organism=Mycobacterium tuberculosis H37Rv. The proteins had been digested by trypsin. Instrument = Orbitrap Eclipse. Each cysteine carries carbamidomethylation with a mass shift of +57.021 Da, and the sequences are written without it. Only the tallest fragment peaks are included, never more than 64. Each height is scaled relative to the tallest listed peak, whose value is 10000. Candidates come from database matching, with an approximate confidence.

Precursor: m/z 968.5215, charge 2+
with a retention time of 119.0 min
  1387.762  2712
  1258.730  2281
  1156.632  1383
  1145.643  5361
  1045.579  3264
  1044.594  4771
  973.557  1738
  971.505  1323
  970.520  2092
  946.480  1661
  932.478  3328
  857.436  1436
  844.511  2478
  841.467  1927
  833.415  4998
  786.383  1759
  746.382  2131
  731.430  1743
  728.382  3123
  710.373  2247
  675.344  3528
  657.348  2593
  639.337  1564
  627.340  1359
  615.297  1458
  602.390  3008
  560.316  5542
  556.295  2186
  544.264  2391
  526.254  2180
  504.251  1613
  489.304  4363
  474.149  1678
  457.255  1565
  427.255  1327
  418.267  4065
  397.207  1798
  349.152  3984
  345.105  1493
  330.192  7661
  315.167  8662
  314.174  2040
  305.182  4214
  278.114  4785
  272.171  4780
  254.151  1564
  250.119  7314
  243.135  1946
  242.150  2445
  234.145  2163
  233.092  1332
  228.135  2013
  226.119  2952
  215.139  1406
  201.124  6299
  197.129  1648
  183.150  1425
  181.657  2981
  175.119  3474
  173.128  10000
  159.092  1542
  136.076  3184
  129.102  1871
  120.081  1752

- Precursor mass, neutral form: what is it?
  Multiplying (m/z − 1.00728) by 2 gives a neutral mass of 1935.028 Da.

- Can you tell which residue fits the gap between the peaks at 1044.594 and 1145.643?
  The interval measures 101.049 and matches threonine (T), residue mass 101.048.

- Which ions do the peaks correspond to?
  129.102 y(1)-H2O | 136.076 Y immonium | 173.128 a(2) | 201.124 b(2) | 234.145 y(2) | 305.182 y(3) | 314.174 AEL internal | 315.167 b(3) | 349.152 NYA internal | 418.267 y(4) | 427.255 LELA internal | 489.304 y(5) | 602.390 y(6) | 731.430 y(7) | 844.511 y(8) | 973.557 y(9) | 1044.594 y(10) | 1145.643 y(11) | 1258.730 y(12) | 1387.762 y(13)

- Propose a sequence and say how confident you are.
  SINYAELTAELELALASK 0.99

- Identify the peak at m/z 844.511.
  The ion y(8) accounts for m/z 844.511: the last 8 residues (LELALASK), charge 1+.

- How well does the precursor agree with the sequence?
  The calculated value is m/z 968.5173, and the resulting error is +4.3 ppm.

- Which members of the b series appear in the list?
  b2 and b3.